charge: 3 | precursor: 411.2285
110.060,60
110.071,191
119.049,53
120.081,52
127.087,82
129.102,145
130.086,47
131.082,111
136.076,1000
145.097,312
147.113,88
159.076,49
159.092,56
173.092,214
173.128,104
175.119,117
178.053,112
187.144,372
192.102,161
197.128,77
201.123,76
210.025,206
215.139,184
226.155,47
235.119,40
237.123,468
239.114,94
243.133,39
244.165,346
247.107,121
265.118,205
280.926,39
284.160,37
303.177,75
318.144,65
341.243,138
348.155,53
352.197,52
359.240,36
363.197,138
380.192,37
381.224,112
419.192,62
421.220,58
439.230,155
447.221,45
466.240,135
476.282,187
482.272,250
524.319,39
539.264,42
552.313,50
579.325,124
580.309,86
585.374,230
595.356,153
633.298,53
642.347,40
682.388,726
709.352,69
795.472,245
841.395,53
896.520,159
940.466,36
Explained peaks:
147.113: y1
244.165: y2
381.224: y3
482.272: y4
595.356: y5
682.388: y6
795.472: y7
896.520: y8
173.092: b2
129.102: y1-H2O
130.086: y1-NH3
226.155: y2-H2O
318.144: b3-H2O
419.192: b4-H2O
145.097: a2
173.128: int(IS-CO)
187.144: int(TI-CO)
197.128: int(TI-H2O)
201.123: int(IS)
215.139: int(TI)
235.119: int(HP)
237.123: int(TY-CO)
239.114: int(TH)
247.107: int(TY-H2O)
265.118: int(TY)
352.197: int(ITH)
439.230: int(SITH)
110.071: Imm-H
136.076: Imm-Y
Assignment: ATYTISITHPK, 99%
PTMs: none; Chemical formula: C56H90N14O17; Calculated monoisotopic mass: 1230.6608 Da; Precursor mass error: +2.3 ppm; Matched intensity: 68%; Protein match: Glutamyl aminopeptidase (ENPEP, Q07075); Location: 241-251; Taxon: Homo sapiens; Precursor neutral mass: 1230.664 Da; Residues the ladder does not order: A1-T2

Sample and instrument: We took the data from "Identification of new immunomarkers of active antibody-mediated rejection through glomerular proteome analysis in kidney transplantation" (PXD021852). The sample under study is from Homo sapiens. Glomeruli were laser-microdissected from formalin-fixed kidney allograft biopsies to characterise the glomerular proteome of active and chronic active antibody-mediated rejection compared with stable graft controls. Each biopsy was analysed in duplicate by label-free proteomics. Recorded for this sample: material: laser-microdissected glomeruli from FFPE kidney allograft biopsy. Digestion of the proteins employed trypsin. Analysis was carried out on Orbitrap Fusion Lumos.